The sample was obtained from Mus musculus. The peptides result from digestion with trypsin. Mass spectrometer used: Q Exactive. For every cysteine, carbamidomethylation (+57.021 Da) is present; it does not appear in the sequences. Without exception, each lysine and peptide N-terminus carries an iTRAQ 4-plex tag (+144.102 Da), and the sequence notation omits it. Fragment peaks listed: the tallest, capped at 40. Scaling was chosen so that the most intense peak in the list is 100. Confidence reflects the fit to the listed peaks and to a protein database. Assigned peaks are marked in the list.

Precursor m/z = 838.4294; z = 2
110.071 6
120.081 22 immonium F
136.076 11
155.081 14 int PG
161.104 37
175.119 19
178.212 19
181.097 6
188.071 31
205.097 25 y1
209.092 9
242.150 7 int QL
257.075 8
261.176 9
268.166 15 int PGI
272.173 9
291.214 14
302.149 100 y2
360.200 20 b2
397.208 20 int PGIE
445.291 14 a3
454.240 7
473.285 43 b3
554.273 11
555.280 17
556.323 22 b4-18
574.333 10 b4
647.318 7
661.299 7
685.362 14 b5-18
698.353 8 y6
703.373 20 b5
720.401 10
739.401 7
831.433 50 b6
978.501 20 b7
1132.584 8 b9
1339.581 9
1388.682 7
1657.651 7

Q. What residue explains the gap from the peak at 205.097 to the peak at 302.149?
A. Gap of 97.052 observed, consistent with residue mass 97.053 for proline (P).

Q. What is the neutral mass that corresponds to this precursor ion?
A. 1674.844 Da, from (m/z − 1.00728) × 2.

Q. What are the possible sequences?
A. SQLTEQFPGIEPW (99%)

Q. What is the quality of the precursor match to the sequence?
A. The theoretical value, m/z 838.4260, yields a relative error of +4.0 ppm.

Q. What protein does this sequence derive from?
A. Malignant T-cell-amplified sequence 2 (Mcts2, Q9CQ21), residues 27 to 39.